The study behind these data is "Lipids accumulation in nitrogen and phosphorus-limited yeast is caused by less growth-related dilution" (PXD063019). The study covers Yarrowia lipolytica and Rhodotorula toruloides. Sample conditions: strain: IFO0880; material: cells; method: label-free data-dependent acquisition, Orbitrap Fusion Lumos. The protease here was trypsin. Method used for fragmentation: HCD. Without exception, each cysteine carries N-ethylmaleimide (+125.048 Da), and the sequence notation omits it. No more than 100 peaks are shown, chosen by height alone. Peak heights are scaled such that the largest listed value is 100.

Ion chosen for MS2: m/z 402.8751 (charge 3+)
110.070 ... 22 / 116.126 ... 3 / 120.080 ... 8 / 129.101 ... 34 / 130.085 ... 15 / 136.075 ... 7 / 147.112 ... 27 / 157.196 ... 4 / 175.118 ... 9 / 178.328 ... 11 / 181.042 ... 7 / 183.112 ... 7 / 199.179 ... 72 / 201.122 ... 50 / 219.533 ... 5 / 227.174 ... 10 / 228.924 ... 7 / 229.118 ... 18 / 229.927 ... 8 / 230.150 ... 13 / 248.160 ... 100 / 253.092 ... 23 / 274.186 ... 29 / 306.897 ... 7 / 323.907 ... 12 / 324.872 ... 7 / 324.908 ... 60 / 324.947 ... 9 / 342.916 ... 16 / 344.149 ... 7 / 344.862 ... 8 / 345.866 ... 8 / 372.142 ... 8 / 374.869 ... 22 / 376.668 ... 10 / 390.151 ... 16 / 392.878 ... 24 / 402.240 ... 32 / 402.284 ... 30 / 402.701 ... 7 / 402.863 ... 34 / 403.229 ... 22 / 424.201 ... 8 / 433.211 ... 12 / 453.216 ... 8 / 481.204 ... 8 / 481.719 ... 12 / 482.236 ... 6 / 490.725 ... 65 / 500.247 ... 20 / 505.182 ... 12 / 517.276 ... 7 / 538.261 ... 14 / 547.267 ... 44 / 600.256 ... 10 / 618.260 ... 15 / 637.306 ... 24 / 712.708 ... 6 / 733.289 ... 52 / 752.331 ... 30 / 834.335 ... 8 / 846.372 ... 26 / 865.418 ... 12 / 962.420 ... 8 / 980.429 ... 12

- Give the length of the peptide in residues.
  10 residues long.

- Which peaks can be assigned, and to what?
  y2	248.160
a2	199.179
y8++	490.725
int LD-CO	201.122
y9++	547.267
y1-H2O	129.101
y6	752.331
y1	147.112
y5	637.306
int N(+0.98)H	253.092
imm. H	110.070
y4	500.247
int LD	229.118
int N(+0.98)HH	390.151
y1-NH3	130.085
y9-H2O++	538.261
y2-H2O	230.150
y7++	433.211
y8	980.429
int N(+0.98)HHD	505.182
y8-H2O++	481.719
y7	865.418
y6++	376.668
b2	227.174
int DIN(+0.98)H	481.204
y7-H2O++	424.201
y8-H2O	962.420
y4-H2O	482.236

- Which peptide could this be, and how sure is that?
  LLDIN(+0.98)HHDTK [0.99]

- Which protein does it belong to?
  Cyclin-dependent kinase 1 (AAT19DRAFT_11854, A0A2S9ZVS8, Rhodotorula toruloides), residues 68 to 77 (shared; other genes: 1).

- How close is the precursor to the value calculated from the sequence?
  By calculation the m/z is 402.8753, which means an error of -0.5 ppm.